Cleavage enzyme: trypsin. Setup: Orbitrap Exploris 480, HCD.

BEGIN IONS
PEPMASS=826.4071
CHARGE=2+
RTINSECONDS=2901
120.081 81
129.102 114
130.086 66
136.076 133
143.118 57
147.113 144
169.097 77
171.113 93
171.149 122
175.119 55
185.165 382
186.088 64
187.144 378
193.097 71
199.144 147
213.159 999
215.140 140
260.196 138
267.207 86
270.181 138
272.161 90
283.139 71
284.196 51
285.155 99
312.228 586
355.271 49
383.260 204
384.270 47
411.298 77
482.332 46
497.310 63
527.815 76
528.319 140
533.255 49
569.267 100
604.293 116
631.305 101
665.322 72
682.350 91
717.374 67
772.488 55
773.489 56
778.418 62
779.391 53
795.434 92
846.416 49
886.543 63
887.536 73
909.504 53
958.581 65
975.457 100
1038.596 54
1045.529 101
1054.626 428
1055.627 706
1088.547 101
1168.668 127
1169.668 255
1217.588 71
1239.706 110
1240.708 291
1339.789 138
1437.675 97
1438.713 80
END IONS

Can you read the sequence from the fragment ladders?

The neutral mass of the precursor (m/z 826.4071, 2+) is 1650.800 Da.

y-ion series, C-terminus onward, starting at 19.018 (water plus a proton):
y1 147.113: +128.095 = K
y(n) 533.255: +386.142 = residues not identified by this step
y(n) 604.293: +71.038 = A
y(n) 717.374: +113.081 = L/I
y(n) 846.416: +129.042 = E
y(n) 975.457: +129.041 = E
y(n) 1088.547: +113.090 = L/I
y(n) 1217.588: +129.041 = E
y(n) 1437.675: +220.087 = a mass that would fit G + Y
Intact peptide (MH+) less the final y ion: 214.13 = a mass that would fit L/I + T

b series read N-terminus first; origin at a proton (1.007):
b2 215.140: +214.133 = a mass that would fit L/I + T
b3 272.161: +57.021 = G

Across the two ladders, b 272.161 to the complement of y 1217.588: 163.07 = Y

What the steps support is [214.133]GYELEELA[386.142]K; they leave the rest open. Read L as L or I.

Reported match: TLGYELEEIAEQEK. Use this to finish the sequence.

214.133 Da is TL, whose residues add up to 214.132.
386.142 Da is EQE, whose residues add up to 386.144.
Peptide mass: 1650.799 Da (calculated).

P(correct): 99%
Matched peaks: 147.113 = y1; 533.255 = y4; 604.293 = y5; 717.374 = y6; 846.416 = y7; 975.457 = y8; 1088.547 = y9; 1217.588 = y10; 1437.675 = y12; 215.140 = b2; 272.161 = b3; 129.102 = y1-H2O; 130.086 = y1-NH3; 187.144 = a2; 136.076 = imm Y
Likely co-fragmented peptide: VLVVANPANTNALILK [z=2] - 213.159 = b2; 260.196 = y2; 312.228 = b3; 411.298 = b4; 482.332 = b5; 772.488 = y7; 1054.626 = y10; 1168.668 = y11; 1239.706 = y12